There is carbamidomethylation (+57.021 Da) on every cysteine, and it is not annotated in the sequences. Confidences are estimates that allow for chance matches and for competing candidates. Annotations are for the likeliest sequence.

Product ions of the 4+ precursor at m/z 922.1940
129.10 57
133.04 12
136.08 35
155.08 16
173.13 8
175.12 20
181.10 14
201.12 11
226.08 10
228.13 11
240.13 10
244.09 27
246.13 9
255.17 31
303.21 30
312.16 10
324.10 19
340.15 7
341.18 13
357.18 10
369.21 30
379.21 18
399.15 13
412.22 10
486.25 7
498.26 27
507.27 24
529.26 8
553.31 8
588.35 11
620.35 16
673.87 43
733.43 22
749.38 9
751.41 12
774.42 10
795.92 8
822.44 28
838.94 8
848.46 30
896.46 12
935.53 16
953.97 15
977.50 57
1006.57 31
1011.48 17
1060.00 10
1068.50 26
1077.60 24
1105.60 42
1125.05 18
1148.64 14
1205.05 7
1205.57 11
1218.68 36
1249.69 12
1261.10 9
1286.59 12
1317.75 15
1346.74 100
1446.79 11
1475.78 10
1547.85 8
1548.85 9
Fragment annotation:
175.12  y1
379.21  y3
507.27  y4
620.35  y5
733.43  y6
848.46  y7
977.50  y8
1105.60  y9
553.31  y9(2+)
1218.68  y10
1317.75  y11
1446.79  y12
1547.85  y13
774.42  y13(2+)
838.94  y14(2+)
896.46  y15(2+)
953.97  y16(2+)
1011.48  y17(2+)
1068.50  y18(2+)
1125.05  y19(2+)
1205.05  y20(2+)
1286.59  y21(2+)
529.26  b4
1060.00  y18-NH3(2+)
399.15  b3-NH3
173.13  int(TV-CO)
201.12  int(TV)
228.13  int(LN)
324.10  int(YC)
357.18  int(DIQ)
486.25  int(LKED)
133.04  C(cam) immonium
136.08  Y immonium
1548.85  y13 isotope
Peptide: [Carbamyl]-KEDIQKETVYCLNDDDETEVLKEDIIQGFR, probability 0.98
Modified residues: carbamylation on the N-terminus
Elemental formula: C157H249N41O59S
Monoisotopic mass: 3684.7465 Da
Intensity explained: 48%
Protein match: X-ray repair cross-complementing protein 5 (XRCC5, P13010)
Species: Homo sapiens
Observed mass: 3684.747 Da
Order taken from the database: K1-I4, Q5-V9, G28-F29

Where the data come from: The sample was taken from Homo sapiens. Sample details: clinical group: histologically normal; time: fetal; material: testis; extract: basic reversed-phase peptide fractionation; method: basic reversed-phase fractionation, LTQ Orbitrap Elite; fraction: 23. The peptides come from proteins digested with trypsin. Which fragmentation method? HCD.